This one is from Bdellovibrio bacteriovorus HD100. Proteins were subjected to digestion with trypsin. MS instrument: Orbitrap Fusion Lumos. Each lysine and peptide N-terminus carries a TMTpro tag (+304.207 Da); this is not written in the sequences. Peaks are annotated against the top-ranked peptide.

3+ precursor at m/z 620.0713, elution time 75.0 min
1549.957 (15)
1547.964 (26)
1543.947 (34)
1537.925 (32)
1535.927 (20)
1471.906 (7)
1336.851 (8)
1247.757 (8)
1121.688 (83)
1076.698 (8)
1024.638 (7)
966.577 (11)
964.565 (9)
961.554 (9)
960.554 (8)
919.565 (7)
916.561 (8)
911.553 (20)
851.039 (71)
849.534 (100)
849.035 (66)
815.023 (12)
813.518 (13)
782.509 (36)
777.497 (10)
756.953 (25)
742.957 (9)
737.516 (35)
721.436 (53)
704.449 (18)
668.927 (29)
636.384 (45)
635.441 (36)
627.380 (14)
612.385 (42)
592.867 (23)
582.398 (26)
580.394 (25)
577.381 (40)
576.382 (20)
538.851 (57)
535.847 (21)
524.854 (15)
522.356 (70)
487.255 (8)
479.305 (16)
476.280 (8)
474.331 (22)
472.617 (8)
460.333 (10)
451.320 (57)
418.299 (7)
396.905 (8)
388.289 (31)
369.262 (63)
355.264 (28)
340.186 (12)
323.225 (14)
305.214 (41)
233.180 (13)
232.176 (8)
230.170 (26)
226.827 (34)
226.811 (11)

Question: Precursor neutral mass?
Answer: 1857.192 Da, obtained as 3 × (m/z − 1.00728).

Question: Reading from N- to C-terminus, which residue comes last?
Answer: Residue: lysine (K).

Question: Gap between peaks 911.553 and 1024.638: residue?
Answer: The interval measures 113.085 and matches leucine or isoleucine (L/I), residue mass 113.084.

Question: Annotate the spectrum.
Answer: y1 +K (451.320), y2 +A (522.356), y3 +L (635.441), y4 +F (782.509), y5 +E (911.553), y6 +L (1024.638), y7 +P (1121.688), b1 +K (737.516), b1^2+ (369.262), b3^2+ +PL (474.331), b4 +E (1076.698), b4^2+ (538.851), b5^2+ +F (612.385), b6 +L (1336.851), b6^2+ (668.927), b7^2+ +A (704.449), internal-PLE (340.186), internal-PLEF (487.255), cleaved tag (305.214)

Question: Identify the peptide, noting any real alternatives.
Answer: KPLEFLAK [confident]

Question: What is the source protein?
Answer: DNA 3'-5' helicase (Bd3139, Q6MIL6), residues 882 to 889.

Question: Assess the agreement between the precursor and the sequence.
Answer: m/z (calc) = 620.0709; error = +0.6 ppm.

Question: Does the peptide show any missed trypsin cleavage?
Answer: No, none.